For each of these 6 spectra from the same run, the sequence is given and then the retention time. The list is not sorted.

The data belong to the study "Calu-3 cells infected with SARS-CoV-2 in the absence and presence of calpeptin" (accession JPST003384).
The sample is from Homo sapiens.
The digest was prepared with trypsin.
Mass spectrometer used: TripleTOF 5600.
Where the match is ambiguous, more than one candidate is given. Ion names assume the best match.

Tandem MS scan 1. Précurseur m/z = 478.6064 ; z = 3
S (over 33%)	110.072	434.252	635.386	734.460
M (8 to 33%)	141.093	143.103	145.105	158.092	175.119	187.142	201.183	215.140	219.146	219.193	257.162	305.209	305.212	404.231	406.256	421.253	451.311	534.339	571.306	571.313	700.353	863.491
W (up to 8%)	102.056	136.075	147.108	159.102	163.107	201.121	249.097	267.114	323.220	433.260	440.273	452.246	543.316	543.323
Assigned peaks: y1 (175.12) | y3 (421.25) | y4 (534.34) | y5 (635.39) | y6 (734.46) | y7 (863.49) | b1 (434.25) | b2 (571.31) | b3 (700.35) | y1-NH3 (158.09) | y2-NH3 (257.16) | y3-NH3 (404.23) | a1 (406.26) | a2 (543.32) | TI-CO internal (187.14) | VT internal (201.12) | TI internal (215.14) | imm E (102.06) | imm H (110.07) | whole tag (305.21)
Candidate sequences: {"(+304.21)-EHEVTIFVR": "99%"}
RT: 39.7 min

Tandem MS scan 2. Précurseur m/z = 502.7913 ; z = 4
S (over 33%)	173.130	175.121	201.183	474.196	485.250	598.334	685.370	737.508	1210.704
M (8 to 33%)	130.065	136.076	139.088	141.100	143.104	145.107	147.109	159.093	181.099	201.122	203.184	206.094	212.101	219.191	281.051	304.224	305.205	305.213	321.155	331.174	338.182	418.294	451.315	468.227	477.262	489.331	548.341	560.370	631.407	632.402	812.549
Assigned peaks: y1 (175.12) | y2 (338.18) | y3 (485.25) | y4 (598.33) | y5 (685.37) | b1 (737.51) | b5++ (548.34) | b6 (1210.70) | y2-NH3 (321.16) | y3-NH3 (468.23) | IS-CO internal (173.13) | IS internal (201.12) | PGG internal (212.10) | PGGFD internal (474.20) | imm Y (136.08) | whole tag (305.21)
Candidate sequences: {"(+304.21)-K(+304.21)PGGFDISLFYR": "99%"}
RT: 52.8 min

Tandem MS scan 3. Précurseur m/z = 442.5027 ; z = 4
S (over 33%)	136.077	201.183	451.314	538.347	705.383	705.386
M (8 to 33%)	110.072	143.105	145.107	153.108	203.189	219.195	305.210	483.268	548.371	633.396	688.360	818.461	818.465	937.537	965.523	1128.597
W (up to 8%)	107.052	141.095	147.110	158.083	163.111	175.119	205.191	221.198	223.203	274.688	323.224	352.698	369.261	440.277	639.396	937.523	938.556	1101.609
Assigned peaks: y1 (451.31) | y2 (538.35) | y3 (639.40) | b3 (705.38) | b4 (818.47) | b5 (965.52) | b5++ (483.27) | b6 (1128.60) | b3-NH3 (688.36) | a5 (937.54) | imm Y (136.08) | whole tag (305.21)
Candidate sequences: {"(+304.21)-REDIFYTSK(+304.21)": "99%"}
RT: 37.1 min

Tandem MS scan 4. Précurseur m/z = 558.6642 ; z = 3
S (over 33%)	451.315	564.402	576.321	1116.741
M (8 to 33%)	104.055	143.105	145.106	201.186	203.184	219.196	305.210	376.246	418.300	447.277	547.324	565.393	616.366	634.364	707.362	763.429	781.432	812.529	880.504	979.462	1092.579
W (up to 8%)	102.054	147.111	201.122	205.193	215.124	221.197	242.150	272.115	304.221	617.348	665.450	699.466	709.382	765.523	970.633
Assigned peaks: y1 (451.32) | y2 (564.40) | y3 (665.45) | y5++ (447.28) | b1 (418.30) | b3 (634.36) | b4 (781.43) | b5 (880.50) | b3-H2O (616.37) | b4-H2O (763.43) | b7-H2O (1092.58) | imm E (102.05) | whole tag (305.21)
Candidate sequences: {"(+304.21)-IESFVETLK(+304.21)": "90%"}
RT: 59.6 min

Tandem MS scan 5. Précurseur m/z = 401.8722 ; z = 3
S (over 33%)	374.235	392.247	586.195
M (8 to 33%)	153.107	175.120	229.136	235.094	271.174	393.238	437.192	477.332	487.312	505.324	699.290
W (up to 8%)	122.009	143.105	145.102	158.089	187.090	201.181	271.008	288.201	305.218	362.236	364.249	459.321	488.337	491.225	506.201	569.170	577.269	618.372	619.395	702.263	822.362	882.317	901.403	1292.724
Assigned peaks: y1 (175.12) | y2 (288.20) | y3 (437.19) | y4 (586.20) | y5 (699.29) | b1 (392.25) | b2 (505.32) | y2-NH3 (271.17) | y4-NH3 (569.17) | b2-H2O (487.31) | a1 (364.25) | a2 (477.33)
Candidate sequences: {"(+304.21)-SILC(+45.99)C(+45.99)LR": "99%"}
RT: 59.0 min

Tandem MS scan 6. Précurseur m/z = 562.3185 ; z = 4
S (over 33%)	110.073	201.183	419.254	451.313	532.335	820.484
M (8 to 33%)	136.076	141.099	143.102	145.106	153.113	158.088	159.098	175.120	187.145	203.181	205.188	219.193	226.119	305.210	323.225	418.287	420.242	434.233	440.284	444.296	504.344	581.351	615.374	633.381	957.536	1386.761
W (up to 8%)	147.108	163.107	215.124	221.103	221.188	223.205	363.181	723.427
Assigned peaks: y1 (175.12) | y4 (444.30) | y5 (581.35) | y7 (723.43) | y8 (820.48) | y9 (957.54) | y13 (1386.76) | b1 (419.25) | b2 (532.34) | b3 (633.38) | b3-H2O (615.37) | a2 (504.34) | PQ internal (226.12) | imm H (110.07)
Candidate sequences: {"(+304.21)-NITLNFGPQHPAAHGVLR": "99%"}
RT: 42.5 min